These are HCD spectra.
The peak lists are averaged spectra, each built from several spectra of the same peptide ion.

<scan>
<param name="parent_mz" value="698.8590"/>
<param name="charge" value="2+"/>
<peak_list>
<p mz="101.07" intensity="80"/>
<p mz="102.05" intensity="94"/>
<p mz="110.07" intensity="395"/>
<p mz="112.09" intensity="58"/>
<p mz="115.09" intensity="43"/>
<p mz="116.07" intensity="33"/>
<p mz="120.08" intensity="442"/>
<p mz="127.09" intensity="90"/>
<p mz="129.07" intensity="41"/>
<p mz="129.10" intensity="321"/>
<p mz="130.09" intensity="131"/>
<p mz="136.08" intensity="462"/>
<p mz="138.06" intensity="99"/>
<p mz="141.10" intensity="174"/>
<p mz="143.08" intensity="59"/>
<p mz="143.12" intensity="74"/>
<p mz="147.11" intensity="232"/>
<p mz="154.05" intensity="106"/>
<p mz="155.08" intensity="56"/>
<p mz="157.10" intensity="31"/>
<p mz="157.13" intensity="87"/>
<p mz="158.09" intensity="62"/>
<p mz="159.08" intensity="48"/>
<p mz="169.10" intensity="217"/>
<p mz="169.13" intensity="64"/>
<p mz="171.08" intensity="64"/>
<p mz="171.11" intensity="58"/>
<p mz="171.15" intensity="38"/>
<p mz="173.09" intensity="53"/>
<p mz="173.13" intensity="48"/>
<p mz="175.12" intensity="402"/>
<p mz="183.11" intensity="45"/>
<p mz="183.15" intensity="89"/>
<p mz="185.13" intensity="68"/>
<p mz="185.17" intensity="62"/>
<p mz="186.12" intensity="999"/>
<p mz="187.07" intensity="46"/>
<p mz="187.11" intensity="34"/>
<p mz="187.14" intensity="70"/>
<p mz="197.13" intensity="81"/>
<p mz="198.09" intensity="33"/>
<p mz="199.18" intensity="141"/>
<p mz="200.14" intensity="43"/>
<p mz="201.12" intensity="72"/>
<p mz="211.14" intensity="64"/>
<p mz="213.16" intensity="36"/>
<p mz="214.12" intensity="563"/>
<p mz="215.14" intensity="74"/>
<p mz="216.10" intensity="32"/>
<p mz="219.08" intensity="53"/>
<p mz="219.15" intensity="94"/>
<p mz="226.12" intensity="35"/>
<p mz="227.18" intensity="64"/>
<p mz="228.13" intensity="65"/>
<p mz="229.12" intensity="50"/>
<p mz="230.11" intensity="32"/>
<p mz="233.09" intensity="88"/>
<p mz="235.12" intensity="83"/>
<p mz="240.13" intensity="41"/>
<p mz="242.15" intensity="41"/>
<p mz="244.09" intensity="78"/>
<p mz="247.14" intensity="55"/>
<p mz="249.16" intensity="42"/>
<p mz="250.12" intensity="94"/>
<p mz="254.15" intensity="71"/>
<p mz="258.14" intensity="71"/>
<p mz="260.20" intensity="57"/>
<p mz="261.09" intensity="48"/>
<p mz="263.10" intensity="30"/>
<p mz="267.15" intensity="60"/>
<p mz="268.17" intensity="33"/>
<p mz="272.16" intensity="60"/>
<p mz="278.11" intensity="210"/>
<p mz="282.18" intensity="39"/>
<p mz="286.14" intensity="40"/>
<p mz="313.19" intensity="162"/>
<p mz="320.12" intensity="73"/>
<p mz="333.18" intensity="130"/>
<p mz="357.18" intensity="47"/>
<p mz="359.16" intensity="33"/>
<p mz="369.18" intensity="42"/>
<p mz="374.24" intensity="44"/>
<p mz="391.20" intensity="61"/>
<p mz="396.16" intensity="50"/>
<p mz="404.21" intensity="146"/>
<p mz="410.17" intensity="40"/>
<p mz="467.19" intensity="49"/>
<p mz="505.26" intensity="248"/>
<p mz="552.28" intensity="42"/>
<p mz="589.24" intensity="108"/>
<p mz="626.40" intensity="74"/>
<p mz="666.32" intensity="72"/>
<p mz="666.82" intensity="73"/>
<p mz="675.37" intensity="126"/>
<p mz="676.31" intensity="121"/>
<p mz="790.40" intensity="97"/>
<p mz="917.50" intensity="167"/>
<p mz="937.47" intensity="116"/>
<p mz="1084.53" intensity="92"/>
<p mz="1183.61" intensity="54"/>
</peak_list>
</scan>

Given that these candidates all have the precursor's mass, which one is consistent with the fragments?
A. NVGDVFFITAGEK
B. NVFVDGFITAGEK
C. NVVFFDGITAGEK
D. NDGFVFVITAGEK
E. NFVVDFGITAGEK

Answer: C

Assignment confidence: confident
Peak assignments: 102.05 [immonium E], 120.08 [immonium F], 129.10 [y1-H2O+], 130.09 [y1-NH3+], 147.11 [y1+], 186.12 [a2+], 214.12 [b2+], 230.11 [int(TAG)], 254.15 [int(GIT-H2O)], 258.14 [y2-H2O+], 272.16 [int(GIT)], 286.14 [int(DGI)], 313.19 [b3+], 320.12 [int(FDG)], 333.18 [y3+], 359.16 [int(TAGE)], 404.21 [y4+], 410.17 [int(FFD)], 467.19 [int(FFDG)], 505.26 [y5+], 675.37 [y7+], 790.40 [y8+], 937.47 [y9+], 1084.53 [y10+], 1183.61 [y11+]